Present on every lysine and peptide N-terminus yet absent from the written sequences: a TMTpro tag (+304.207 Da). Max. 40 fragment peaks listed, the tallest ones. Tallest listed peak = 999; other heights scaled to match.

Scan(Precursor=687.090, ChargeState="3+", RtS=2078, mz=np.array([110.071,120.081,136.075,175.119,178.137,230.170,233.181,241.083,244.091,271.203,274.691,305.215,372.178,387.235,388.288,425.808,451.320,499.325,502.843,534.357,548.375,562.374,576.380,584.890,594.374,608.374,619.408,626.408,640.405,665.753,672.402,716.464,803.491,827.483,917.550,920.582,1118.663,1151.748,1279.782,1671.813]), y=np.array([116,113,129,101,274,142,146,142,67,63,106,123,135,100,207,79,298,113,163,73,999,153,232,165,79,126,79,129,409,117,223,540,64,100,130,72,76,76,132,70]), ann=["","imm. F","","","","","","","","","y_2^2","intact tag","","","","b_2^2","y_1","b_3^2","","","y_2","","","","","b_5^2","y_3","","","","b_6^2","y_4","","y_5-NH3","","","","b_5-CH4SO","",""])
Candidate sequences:
* KLM[+15.9949]AFQPAPK	99%
Share of listed intensity explained: 45%; Cleavages seen: 7 of 9; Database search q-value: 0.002; Source protein: Pyrroline-5-carboxylate reductase 2 (PYCR2, Q96C36); Residues: 107-116; Taxon: Homo sapiens

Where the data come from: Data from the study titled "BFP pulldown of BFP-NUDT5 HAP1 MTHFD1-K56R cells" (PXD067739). Sample source (organism): Homo sapiens. Sample details: strain: HAP1; material: cells; genotype: MTHFD1 K56R; extract: BFP pulldown. Proteolytic enzyme: trypsin. Fragment spectra were generated by HCD and measured on Orbitrap Fusion Lumos.